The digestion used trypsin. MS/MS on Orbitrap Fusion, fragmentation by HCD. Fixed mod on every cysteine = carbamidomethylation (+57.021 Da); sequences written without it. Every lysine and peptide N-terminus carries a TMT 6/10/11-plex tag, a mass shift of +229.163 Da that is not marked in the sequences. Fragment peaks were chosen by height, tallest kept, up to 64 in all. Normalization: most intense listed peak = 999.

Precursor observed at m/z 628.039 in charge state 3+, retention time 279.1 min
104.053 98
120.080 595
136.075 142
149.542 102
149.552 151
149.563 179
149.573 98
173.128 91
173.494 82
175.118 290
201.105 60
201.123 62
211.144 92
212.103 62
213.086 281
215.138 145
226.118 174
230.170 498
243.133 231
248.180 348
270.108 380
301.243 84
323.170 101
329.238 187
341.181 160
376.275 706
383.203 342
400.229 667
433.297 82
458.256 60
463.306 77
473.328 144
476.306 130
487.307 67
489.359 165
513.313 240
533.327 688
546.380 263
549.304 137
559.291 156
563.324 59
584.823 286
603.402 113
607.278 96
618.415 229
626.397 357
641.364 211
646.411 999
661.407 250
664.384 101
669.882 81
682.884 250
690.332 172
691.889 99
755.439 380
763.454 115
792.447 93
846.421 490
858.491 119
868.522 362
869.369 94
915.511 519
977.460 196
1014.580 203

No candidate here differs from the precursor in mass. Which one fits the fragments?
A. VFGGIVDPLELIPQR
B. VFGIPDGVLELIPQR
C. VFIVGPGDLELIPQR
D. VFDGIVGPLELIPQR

Choose B, VFGIPDGVLELIPQR. Count the b and y ions that match: 10 for A, 13 for B, 9 for C and 9 for D.

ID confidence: 99%
Annotated peaks: 175.118 y(1) | 400.229 y(3) | 513.313 y(4) | 626.397 y(5) | 755.439 y(6) | 868.522 y(7) | 329.238 b(1) | 476.306 b(2) | 533.327 b(3) | 646.411 b(4) | 858.491 b(6) | 915.511 b(7) | 1014.580 b(8) | 383.203 y(3)-17 | 301.243 a(1) | 618.415 a(4) | 211.144 IP internal | 213.086 PD internal | 215.138 LE-28 internal | 226.118 PQ internal | 243.133 LE internal | 270.108 PDG internal | 120.080 imm(F) | 230.170 tag ion